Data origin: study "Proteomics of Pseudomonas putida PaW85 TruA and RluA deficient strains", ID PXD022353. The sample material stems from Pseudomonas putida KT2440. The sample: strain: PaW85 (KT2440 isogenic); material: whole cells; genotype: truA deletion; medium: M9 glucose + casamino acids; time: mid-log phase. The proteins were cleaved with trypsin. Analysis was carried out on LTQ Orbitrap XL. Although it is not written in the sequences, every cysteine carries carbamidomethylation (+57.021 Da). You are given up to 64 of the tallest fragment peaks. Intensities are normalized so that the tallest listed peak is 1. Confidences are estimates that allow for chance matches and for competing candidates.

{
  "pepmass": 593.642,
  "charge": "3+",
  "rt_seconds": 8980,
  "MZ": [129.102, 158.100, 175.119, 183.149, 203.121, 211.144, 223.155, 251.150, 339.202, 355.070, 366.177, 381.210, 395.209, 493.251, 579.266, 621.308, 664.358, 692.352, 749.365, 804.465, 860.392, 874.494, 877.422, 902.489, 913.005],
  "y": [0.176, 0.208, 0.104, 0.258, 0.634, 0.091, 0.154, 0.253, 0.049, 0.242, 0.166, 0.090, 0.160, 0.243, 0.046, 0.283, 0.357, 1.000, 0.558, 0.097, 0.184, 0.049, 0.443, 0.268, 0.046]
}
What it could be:
1. GRFMSLPLQQQNFGR | 0.99
Mods: none; Share of listed intensity explained: 66%; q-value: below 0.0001; Source protein: Acyl-homoserine lactone acylase QuiP (quiP, Q88NU6); Organism: Pseudomonas putida; Neutral mass: 1777.904 Da
Peak labels: {"y1": 175.119, "LP-CO internal": 183.149, "LP internal": 211.144, "PLQ internal": 339.202, "b7++": 395.209, "y4": 493.251, "b5": 579.266, "y5": 621.308, "a6": 664.358, "b6": 692.352, "y6": 749.365, "y7-NH3": 860.392, "a8": 874.494, "y7": 877.422, "b8": 902.489}